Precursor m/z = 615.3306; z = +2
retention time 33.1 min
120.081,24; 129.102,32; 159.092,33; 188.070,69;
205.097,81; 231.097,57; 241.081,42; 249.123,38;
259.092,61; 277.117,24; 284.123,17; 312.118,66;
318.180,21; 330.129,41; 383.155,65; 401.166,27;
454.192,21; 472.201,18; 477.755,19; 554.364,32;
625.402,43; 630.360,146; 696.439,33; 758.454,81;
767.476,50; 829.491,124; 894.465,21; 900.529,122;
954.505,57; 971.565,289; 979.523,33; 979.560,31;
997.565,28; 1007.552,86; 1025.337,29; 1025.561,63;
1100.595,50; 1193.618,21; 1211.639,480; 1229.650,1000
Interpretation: EEAAAKPKSLW
Confidence: almost certain
Modifications: none
Molecular formula: C56H88N14O17
Monoisotopic mass: 1228.6452 Da
Backbone bonds with an ion: 7 of 10
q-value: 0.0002
Species: Homo sapiens
Order not fixed by the main ion series: P7-S9
Annotation: 159.092 = W immonium, 205.097 = y1, 231.097 = a2, 241.081 = b2-18, 259.092 = b2, 312.118 = b3-18, 318.180 = y2, 330.129 = b3, 383.155 = b4-18, 401.166 = b4, 454.192 = b5-18, 472.201 = b5, 630.360 = y5, 758.454 = y6, 829.491 = y7, 894.465 = b9-18, 900.529 = y8, 971.565 = y9, 997.565 = a10, 1007.552 = b10-18, 1025.561 = b10, 1229.650 = precursor

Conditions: Organism(s): Homo sapiens. Digestion protocol: none (no protease). Measured on Orbitrap Fusion Lumos.